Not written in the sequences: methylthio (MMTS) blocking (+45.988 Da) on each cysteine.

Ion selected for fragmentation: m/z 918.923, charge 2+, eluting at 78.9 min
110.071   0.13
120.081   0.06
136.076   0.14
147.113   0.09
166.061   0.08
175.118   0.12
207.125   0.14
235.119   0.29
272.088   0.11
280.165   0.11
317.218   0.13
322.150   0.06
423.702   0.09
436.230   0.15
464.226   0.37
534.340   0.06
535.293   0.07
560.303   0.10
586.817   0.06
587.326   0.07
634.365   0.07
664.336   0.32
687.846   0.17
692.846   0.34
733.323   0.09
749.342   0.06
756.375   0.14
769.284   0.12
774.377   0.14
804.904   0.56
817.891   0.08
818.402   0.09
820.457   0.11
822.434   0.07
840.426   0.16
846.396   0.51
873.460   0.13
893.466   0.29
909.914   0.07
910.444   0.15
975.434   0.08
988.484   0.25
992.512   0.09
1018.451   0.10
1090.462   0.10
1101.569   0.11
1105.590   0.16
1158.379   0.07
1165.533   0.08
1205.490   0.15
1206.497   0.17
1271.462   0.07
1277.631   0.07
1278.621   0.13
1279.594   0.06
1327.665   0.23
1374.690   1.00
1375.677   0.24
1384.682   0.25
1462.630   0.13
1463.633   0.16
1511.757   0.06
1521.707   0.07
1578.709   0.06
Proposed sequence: DSSYGPEIDSHDFVLR (99%)
PTMs: none; Monoisotopic mass: 1835.8326 Da; Backbone bonds with an ion: 9 of 15; Source protein: CMP-N-acetylneuraminate-beta-galactosamide-alpha-2,3-sialyltransferase 1 (St3gal1, Q6H8N0); Stretches of unproven order: D1-S2, P6-E7, S10-D12, F13-L15
What each peak is: 692.846: y12++ | 664.336: y11++ | 988.484: y8+ | 1384.682: y12+ | 1327.665: y11+ | 136.076: Imm-Y | 774.377: y13++ | 873.460: y7+ | 110.071: Imm-H | 175.118: y1+ | 272.088: b3-H2O+ | 1101.569: y9+ | 817.891: y14++ | 909.914: precursor-H2O++ | 120.081: Imm-F | 534.340: y4+

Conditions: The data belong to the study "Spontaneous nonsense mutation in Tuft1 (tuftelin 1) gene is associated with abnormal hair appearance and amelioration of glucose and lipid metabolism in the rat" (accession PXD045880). Biological source: Rattus norvegicus. Recorded for this sample: strain: BXH6 recombinant inbred; material: liver; genotype: Tuft1 nonsense mutant. Protein digestion was performed with trypsin. MS/MS on Orbitrap Exploris 480, fragmentation by HCD.